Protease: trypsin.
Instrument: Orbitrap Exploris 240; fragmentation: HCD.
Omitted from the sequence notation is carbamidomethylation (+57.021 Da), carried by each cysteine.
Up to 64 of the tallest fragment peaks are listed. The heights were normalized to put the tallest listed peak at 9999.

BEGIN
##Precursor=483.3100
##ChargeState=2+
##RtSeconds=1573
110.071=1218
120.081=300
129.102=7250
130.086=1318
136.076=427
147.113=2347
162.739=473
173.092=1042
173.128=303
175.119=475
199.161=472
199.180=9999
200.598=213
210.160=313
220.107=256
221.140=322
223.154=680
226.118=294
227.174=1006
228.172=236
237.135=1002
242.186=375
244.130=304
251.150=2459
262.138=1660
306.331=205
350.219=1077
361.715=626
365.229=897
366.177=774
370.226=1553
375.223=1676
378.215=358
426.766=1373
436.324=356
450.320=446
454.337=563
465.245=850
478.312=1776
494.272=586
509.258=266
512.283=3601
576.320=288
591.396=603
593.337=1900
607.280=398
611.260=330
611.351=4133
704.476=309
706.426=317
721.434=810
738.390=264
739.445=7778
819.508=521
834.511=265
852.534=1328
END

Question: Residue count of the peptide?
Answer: The peptide is 8 residues long.

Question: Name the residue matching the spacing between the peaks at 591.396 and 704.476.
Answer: For a gap of 113.080, the match is leucine or isoleucine (L/I), with residue mass 113.084.

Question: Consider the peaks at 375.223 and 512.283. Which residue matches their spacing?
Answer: The peaks are 137.060 apart, matching histidine (H) with residue mass 137.059.

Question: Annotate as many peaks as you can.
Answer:
147.113	y1 +K
262.138	y2 +D
375.223	y3 +L
512.283	y4 +H
611.351	y5 +V
739.445	y6 +K
370.226	y6++
852.534	y7 +I
426.766	y7++
227.174	b2 +LI
454.337	b4 +KV
591.396	b5 +H
704.476	b6 +L
819.508	b7 +D
129.102	y1-H2O
130.086	y1-NH3
244.130	y2-H2O
494.272	y4-H2O
593.337	y5-H2O
721.434	y6-H2O
361.715	y6-NH3++
834.511	y7-H2O
436.324	b4-H2O
199.180	a2
223.154	internal-HL-CO
228.172	internal-KV
237.135	internal-VH
242.186	internal-IK
251.150	internal-HL
350.219	internal-VHL
365.229	internal-KVH
366.177	internal-HLD
465.245	internal-VHLD
478.312	internal-IKVH
110.071	imm H

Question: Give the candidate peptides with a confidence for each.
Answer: LIKVHLDK
Confidence: confident
Also possible: n/a

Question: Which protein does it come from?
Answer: Small ribosomal subunit protein eS7 (RPS7, P62081), residues 153 to 160.

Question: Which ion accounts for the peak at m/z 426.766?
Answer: Assignment for m/z 426.766: y7++, i.e. the last 7 residues (IKVHLDK), charge 2+.

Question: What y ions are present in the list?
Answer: y1, y2, y3, y4, y5, y6 and y7.